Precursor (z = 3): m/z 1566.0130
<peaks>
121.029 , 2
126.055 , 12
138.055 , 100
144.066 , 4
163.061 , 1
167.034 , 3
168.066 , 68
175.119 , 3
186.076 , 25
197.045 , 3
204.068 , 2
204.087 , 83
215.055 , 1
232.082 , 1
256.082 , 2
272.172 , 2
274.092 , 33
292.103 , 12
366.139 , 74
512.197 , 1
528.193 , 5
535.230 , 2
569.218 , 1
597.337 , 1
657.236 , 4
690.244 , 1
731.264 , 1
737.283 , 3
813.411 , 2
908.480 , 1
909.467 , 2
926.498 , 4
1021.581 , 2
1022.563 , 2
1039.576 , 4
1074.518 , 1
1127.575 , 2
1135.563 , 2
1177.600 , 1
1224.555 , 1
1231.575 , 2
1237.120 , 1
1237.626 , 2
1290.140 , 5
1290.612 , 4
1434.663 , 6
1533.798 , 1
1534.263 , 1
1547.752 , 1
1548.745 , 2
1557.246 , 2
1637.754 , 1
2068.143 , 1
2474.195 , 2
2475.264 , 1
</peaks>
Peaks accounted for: no assignments
Proposed peptide: unidentified

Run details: The biological source of the sample is Homo sapiens. Sample conditions: material: integrin adhesion complexes from keratinocytes; time: 72 h culture; extract: DTBP-crosslinked integrin adhesion complex isolation, in-gel trypsin digestion. Proteolysis was carried out with trypsin. Spectrometer: Q Exactive HF.